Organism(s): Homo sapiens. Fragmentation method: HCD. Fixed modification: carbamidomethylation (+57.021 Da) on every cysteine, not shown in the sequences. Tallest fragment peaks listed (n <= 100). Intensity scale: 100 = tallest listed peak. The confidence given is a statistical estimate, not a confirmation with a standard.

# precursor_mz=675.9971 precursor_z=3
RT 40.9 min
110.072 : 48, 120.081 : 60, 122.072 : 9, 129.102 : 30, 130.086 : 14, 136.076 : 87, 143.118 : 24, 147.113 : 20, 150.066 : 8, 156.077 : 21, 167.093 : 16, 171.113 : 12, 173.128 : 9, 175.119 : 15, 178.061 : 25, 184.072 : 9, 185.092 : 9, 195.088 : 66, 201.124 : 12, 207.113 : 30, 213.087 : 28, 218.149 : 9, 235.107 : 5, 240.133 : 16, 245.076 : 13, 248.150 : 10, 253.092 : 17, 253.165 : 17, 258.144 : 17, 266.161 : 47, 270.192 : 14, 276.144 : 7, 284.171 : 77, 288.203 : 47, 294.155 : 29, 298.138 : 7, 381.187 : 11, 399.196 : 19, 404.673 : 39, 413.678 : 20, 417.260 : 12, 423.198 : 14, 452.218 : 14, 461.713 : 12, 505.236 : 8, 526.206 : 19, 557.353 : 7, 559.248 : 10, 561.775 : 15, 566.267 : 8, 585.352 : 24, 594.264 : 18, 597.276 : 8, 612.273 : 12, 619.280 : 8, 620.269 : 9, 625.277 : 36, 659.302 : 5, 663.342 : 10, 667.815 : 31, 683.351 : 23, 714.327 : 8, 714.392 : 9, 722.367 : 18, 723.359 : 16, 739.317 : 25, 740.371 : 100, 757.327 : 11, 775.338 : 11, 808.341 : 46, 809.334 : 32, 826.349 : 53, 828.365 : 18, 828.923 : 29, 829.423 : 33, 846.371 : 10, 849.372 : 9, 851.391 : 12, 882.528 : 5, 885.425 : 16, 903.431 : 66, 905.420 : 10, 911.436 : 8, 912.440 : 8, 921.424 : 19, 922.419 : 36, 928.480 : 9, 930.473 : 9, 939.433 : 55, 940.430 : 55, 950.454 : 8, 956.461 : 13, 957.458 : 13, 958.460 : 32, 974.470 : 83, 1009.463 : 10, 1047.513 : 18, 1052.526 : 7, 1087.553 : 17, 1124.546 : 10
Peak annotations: 110.072 (imm H), 129.102 (y1-H2O), 130.086 (y1-NH3), 136.076 (imm Y), 147.113 (y1), 173.128 (internal SL-CO), 201.124 (internal SL), 207.113 (internal AY-CO), 235.107 (internal AY), 253.092 (internal DH), 266.161 (y2-H2O), 284.171 (y2), 381.187 (y3-H2O), 399.196 (y3), 404.673 (b7-H2O^2+), 413.678 (b7^2+), 452.218 (y8^2+), 526.206 (b4), 597.276 (a5), 625.277 (b5), 683.351 (y6), 739.317 (b6), 740.371 (y7), 808.341 (b7-H2O), 826.349 (b7), 885.425 (y8-H2O), 903.431 (y8), 911.436 (a8), 912.440 (a8 isotope), 921.424 (b8-H2O), 939.433 (b8), 940.430 (b17^2+), 956.461 (y9-H2O), 957.458 (y9-H2O isotope), 974.470 (y9), 1052.526 (b9), 1087.553 (y10)
Proposed peptides:
#1 HVECVNSLIAYGGNIDHK | very high, 99%
Formula: C87H136N26O28S
Precursor mass error: -2.1 ppm
Backbone bonds with an ion: 12 of 17
Source protein: Ankyrin repeat and SOCS box protein 9 (ASB9, Q96DX5)
Residues: 146-163
Taxon: Homo sapiens
Order not shown by the fragments: H1-C4, G13-I15